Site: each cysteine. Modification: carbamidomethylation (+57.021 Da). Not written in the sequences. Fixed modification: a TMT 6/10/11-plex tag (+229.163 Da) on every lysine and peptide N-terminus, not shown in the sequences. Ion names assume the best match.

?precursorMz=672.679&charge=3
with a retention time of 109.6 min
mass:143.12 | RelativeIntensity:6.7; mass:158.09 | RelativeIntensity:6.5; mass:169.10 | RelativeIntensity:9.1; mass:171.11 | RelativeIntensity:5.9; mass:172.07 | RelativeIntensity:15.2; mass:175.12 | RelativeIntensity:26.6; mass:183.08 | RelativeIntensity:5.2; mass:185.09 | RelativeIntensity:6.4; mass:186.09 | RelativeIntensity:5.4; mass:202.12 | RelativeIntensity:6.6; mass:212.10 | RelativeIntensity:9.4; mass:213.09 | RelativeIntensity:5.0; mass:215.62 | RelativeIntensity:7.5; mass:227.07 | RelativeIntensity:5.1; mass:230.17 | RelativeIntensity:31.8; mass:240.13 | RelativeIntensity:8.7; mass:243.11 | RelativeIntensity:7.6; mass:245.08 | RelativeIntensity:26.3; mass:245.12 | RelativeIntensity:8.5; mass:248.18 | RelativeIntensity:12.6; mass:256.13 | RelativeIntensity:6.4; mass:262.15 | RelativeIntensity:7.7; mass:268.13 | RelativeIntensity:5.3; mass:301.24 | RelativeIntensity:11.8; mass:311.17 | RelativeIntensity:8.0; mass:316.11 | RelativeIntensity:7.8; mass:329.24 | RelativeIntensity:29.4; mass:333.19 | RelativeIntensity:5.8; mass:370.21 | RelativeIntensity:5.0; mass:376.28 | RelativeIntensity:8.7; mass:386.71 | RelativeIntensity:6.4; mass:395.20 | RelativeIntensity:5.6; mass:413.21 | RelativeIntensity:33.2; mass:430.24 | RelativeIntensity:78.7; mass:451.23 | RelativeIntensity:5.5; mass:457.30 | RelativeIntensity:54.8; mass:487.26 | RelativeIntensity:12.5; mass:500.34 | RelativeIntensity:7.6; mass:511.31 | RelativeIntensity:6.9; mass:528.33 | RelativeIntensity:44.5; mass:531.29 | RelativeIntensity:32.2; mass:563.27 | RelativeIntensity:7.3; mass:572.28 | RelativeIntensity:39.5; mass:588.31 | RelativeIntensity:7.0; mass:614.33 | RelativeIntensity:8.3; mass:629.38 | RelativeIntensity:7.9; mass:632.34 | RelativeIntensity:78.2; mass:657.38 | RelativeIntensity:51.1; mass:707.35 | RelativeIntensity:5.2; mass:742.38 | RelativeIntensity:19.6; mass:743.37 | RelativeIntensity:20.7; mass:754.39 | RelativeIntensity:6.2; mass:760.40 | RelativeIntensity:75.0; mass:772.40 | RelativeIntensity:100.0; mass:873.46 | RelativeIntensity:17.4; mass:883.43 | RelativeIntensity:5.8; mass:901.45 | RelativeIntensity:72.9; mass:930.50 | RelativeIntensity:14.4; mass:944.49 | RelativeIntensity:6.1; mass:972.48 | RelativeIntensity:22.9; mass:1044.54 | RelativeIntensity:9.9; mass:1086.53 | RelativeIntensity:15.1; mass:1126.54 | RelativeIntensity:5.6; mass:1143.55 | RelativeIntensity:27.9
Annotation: 175.12 y1 +R | 262.15 y2 +S | 333.19 y3 +A | 430.24 y4 +P | 215.62 y4++ | 531.29 y5 +T | 632.34 y6 +T | 760.40 y7 +Q | 930.50 y9 +GL | 1044.54 y10 +N | 563.27 y16+++ | 329.24 b1 +V | 457.30 b2 +Q | 528.33 b3 +A | 657.38 b4 +E | 772.40 b5 +D | 901.45 b6 +E | 972.48 b7 +A | 1086.53 b8 +N | 1143.55 b9 +G | 158.09 y1-NH3 | 245.12 y2-NH3 | 413.21 y4-NH3 | 614.33 y6-H2O | 742.38 y7-H2O | 743.37 y7-NH3 | 511.31 b3-NH3 | 754.39 b5-H2O | 883.43 b6-H2O | 301.24 a1 | 500.34 a3 | 629.38 a4 | 944.49 a7 | 143.12 internal GL-CO | 169.10 internal PA | 171.11 internal GL | 172.07 internal NG | 186.09 internal AN | 227.07 internal ED-H2O | 243.11 internal ANG | 245.08 internal ED | 256.13 internal PAS | 316.11 internal AED | 230.17 cleaved tag
Putative peptide: VQAEDEANGLQTTPASR (confident)
PTMs: only the fixed ones
Monoisotopic mass: 2015.0123 Da
Explained intensity: 85%
Bonds covered: 16 of 16
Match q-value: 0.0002
From protein: CAP-Gly domain-containing linker protein 1 (CLIP1, P30622)
Species: Homo sapiens
Neutral mass: 2015.015 Da

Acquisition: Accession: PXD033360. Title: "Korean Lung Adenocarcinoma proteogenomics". Taxon: Homo sapiens. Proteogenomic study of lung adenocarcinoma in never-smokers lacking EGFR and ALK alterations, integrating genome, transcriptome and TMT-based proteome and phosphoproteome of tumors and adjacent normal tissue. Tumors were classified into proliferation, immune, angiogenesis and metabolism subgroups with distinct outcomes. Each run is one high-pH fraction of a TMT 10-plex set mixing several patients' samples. Recorded for this sample: material: lung tissue; clinical group: never-smoker lung adenocarcinoma without EGFR or ALK alteration; extract: tryptic peptides, high-pH reversed-phase fraction, global proteome; fraction: 10. Proteins were proteolysed with trypsin. How were the spectra acquired? On Q Exactive, using HCD.